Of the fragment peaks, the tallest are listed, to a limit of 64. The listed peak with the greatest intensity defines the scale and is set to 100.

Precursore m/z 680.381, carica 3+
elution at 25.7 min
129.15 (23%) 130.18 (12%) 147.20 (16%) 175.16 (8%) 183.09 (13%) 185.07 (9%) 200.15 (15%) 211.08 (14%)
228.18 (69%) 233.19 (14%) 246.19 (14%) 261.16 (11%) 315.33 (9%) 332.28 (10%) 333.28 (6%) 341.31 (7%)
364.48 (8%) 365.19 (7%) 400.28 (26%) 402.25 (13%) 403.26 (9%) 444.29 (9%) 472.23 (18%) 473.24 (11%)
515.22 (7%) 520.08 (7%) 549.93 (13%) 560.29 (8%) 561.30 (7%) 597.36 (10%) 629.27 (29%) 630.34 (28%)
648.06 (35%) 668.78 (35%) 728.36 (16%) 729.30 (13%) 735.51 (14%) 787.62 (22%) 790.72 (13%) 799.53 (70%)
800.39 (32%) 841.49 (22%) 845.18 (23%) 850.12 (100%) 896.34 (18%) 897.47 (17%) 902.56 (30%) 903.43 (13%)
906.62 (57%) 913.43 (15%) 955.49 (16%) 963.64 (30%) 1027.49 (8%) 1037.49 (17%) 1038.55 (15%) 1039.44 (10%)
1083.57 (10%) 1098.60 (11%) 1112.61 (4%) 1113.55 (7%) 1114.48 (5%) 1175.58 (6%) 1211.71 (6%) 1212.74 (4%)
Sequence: LNITEEQQAVLNRKGPTK (very strong, 99%)
Chemical formula: C87H151N27O29; Monoisotopic mass: 2038.1171 Da; Share of listed intensity explained: 40%; Bond coverage: 10 of 17; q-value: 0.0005; From protein: Echinoderm microtubule-associated protein-like 1 (Eml1, Q05BC3); Location: 66-83; Species: Mus musculus
Peak identities: 129.15 -> y1-H2O, 147.20 -> y1, 200.15 -> a2, 211.08 -> b2-NH3, 228.18 -> b2, 341.31 -> b3, 402.25 -> y4, 799.53 -> y14++, 850.12 -> y15++, 906.62 -> y16++, 913.43 -> y8, 963.64 -> y17++, 1027.49 -> b9, 1083.57 -> y10, 1211.71 -> y11, 1212.74 -> y11 M+1

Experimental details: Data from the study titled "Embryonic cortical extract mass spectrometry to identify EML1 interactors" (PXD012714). organism=Mus musculus. Sample details: strain: Swiss; material: embryonic cerebral cortex lysate; time: embryonic day 13.5; extract: Strep-Tactin pull-down, on-bead tryptic digest. The digest was prepared with trypsin. The instrument was Orbitrap Fusion, and the fragmentation method was HCD. Fragment tolerance: 0.5 m/z.